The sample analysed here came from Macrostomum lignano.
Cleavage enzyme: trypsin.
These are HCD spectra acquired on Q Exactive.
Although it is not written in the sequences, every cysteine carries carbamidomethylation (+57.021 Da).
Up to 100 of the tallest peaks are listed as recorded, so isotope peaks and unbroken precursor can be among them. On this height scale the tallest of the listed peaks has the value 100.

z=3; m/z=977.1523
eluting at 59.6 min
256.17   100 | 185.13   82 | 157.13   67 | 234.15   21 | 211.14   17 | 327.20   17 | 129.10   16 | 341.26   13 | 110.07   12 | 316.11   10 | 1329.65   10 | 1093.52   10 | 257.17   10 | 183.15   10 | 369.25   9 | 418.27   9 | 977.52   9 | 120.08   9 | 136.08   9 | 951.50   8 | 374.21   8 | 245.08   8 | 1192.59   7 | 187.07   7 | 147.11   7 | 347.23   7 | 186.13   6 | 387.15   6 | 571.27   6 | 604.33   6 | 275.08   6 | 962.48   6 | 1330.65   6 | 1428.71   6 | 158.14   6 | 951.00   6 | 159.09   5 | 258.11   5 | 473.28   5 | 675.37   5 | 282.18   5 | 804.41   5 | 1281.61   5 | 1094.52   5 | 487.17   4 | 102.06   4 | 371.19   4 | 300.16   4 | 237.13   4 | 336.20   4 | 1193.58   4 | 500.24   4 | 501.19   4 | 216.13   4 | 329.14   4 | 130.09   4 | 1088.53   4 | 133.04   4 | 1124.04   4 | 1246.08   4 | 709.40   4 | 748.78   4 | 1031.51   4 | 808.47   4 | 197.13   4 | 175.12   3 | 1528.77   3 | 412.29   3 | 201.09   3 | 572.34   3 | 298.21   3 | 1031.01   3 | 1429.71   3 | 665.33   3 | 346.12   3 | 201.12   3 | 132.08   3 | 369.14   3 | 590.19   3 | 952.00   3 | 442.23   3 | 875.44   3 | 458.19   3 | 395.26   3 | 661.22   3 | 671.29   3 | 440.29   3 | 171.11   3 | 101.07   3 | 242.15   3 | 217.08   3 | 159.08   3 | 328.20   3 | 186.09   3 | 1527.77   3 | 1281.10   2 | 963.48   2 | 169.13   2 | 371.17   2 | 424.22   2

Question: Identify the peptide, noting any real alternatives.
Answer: ALAIADEANCPLYVVHVMSAEAGEAISK 99%

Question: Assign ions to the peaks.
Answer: imm. E 102.06; imm. H 110.07; y1-H2O 129.10; y1-NH3 130.09; imm. C(cam) 133.04; imm. Y 136.08; y1 147.11; a2 157.13; a2 M+1 158.14; internal SA 159.08; internal PL-CO 183.15; b2 185.13; internal AN 186.09; b2 M+1 186.13; internal AD 187.07; internal EA 201.09; y4-NH3^2 201.12; internal PL 211.14; y2-H2O 216.13; internal DE-CO 217.08; y2 234.15; internal VH 237.13; internal DE 245.08; b3 256.17; b3 M+1 257.17; internal EAG 258.11; internal NC 275.08; internal LAI 298.21; internal IAD 300.16; internal ADE 316.11; internal AEAG 329.14; internal VVH 336.20; a4 341.26; internal ANC 346.12; y3 347.23; b4 369.25; internal CPL 371.17; internal AIAD 371.19; internal PLY 374.21; internal ADEA 387.15; a5 412.29; y4 418.27; b5 440.29; internal PLYV 473.28; internal PLYVV 572.34; y6 604.33; y13^2 665.33; y7 675.37; internal PLYVVH 709.40; y8 804.41; y9 875.44; y18^2 951.00; y18^2 M+1 951.50; y18^2 M+2 952.00; y10 962.48; y10 M+1 963.48; y19^2 1031.01; y19^2 M+1 1031.51; y11 1093.52; y11 M+1 1094.52; y12 1192.59; y12 M+1 1193.58; y24^2 1281.10; y13 1329.65; y13 M+1 1330.65; y14 1428.71; y14 M+1 1429.71; y15 1527.77; y15 M+1 1528.77